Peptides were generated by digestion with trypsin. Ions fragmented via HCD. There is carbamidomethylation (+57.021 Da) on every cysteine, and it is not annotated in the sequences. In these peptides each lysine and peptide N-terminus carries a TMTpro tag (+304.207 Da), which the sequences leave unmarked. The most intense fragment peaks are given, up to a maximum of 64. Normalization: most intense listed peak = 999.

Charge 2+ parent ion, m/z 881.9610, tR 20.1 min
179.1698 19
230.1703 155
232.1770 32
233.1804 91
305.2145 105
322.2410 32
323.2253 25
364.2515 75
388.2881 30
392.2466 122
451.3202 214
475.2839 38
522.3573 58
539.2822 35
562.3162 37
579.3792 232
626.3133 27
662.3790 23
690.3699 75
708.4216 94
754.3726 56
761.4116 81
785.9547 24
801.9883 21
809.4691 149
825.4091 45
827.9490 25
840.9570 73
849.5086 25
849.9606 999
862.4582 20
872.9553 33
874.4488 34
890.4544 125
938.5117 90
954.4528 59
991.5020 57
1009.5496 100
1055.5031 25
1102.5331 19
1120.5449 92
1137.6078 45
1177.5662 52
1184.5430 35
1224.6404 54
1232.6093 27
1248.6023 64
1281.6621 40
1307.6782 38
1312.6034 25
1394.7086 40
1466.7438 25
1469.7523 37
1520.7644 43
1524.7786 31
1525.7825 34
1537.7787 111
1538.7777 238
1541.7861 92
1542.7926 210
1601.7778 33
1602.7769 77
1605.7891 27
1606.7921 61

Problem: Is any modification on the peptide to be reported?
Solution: Affirmative: oxidation on M2.

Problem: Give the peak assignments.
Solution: 849.9606 prec-64^2 | 579.3792 y3 | 451.3202 y1 | 809.4691 y5 | 890.4544 b6-64 | 392.2466 b1 | 305.2145 tag ion | 1009.5496 y7 | 708.4216 y4 | 1120.5449 b8-64 | 938.5117 y6 | 761.4116 b5-64 | 690.3699 b4-64 | 364.2515 a1 | 1248.6023 b10-64 | 954.4528 b6 | 522.3573 y2 | 991.5020 b7-64 | 754.3726 b4 | 1224.6404 y9 | 1177.5662 b9-64 | 825.4091 b5 | 1137.6078 y8 | 475.2839 b2-64 | 1307.6782 y10-64 | 562.3162 b3-64 | 1184.5430 b8 | 539.2822 b2 | 872.9553 prec-18^2 | 626.3133 b3 | 1312.6034 b10 | 1055.5031 b7

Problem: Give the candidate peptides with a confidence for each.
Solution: SM[+15.9949]SQAETEGAK
Match confidence: 99%

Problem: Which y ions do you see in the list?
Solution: y1, y2, y3, y4, y5, y6, y7, y8 and y9.

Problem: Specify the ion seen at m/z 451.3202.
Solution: The ion observed at m/z 451.3202 is y1. It represents the last residue (K), charge 1+.

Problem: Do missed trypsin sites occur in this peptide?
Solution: The peptide contains none.